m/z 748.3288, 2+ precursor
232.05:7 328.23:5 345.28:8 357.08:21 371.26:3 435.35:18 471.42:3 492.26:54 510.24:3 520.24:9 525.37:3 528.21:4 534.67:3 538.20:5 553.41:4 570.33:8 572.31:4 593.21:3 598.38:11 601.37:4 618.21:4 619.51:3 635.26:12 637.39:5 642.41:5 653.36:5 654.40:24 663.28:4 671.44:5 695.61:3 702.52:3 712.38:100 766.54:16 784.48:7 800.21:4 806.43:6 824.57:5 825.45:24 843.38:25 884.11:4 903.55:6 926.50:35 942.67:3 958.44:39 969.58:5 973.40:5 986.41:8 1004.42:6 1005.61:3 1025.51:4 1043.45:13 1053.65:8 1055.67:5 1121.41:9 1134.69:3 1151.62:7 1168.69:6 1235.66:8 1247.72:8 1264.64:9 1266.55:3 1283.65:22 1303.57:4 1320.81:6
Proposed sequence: EMNYDMNYFIR - 99%
Modified residues: none | Elemental formula: C66H94N16O20S2 | Monoisotopic mass: 1494.6272 Da | Share of listed intensity explained: 47% | Bonds covered: 7 of 10 | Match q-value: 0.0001 | Neutral mass: 1494.643 Da | Residues whose order the peaks leave open: E1-M2, F9-R11
Fragment matches: 435.35 -> y3 | 598.38 -> y4 | 712.38 -> y5 | 843.38 -> y6 | 958.44 -> y7 | 1121.41 -> y8 | 1235.66 -> y9 | 538.20 -> b4 | 653.36 -> b5 | 784.48 -> b6 | 825.45 -> y6-H2O | 357.08 -> b3-H2O | 520.24 -> b4-H2O | 635.26 -> b5-H2O | 1043.45 -> b8-H2O | 1303.57 -> b10-H2O | 510.24 -> a4

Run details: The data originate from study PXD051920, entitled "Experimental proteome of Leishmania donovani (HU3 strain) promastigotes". The specimen is from Leishmania donovani. Recorded for this sample: strain: HU3; material: promastigote cells; time: mid-logarithmic growth phase; medium: RPMI with 10% fetal bovine serum and hemin. The protease here was trypsin. Which instrument? LTQ Orbitrap Velos. MS2 resolution: low (0.5 m/z tolerance).